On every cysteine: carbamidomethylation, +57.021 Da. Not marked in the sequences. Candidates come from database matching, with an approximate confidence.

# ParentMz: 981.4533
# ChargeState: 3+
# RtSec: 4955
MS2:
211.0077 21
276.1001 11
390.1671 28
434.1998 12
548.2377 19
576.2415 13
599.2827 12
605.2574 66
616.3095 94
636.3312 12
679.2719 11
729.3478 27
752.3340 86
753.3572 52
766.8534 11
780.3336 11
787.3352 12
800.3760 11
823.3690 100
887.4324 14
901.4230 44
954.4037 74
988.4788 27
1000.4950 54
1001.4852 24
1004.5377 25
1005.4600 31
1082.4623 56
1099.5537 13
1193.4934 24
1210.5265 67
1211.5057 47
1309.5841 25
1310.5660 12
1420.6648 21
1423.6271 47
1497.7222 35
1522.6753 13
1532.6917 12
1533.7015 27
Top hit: KMNEIPYEWGTAVNVQQMAFGNSGDR (99%)
Modified residues: none; Molecular formula: C127H192N36O41S2; Calculated mass: 2941.3487 Da; Precursor mass error: -3.6 ppm; Share of listed intensity explained: 62%; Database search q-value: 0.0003; Measured neutral mass: 2941.338 Da; Order taken from the database: K1-I5, P6-E8, W9-A12, S23-R26
Labelled peaks: 434.1998 -> y4 | 548.2377 -> y5 | 605.2574 -> y6 | 752.3340 -> y7 | 823.3690 -> y8 | 954.4037 -> y9 | 1082.4623 -> y10 | 1210.5265 -> y11 | 1309.5841 -> y12 | 1423.6271 -> y13 | 1522.6753 -> y14 | 616.3095 -> b5 | 1005.4600 -> b8 | 1420.6648 -> b12 | 1193.4934 -> y11-NH3 | 753.3572 -> y14-NH3++ | 599.2827 -> b5-NH3 | 576.2415 -> int PYEW

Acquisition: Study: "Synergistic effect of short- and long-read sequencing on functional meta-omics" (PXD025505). The study compares short-read, long-read and hybrid metagenomic assemblies for gene and protein prediction. For one human fecal sample from a healthy volunteer, metatranscriptomic and metaproteomic data were used to check the metagenome-based protein predictions. The single metaproteomic run is searched against the predicted protein databases. Experimental condition: organism: human gut metagenome; material: feces; clinical group: healthy; extract: protein fraction from sequential DNA/RNA/protein extraction, in-gel tryptic digest. Enzymatic digestion was performed using trypsin. Spectra from Q Exactive HF.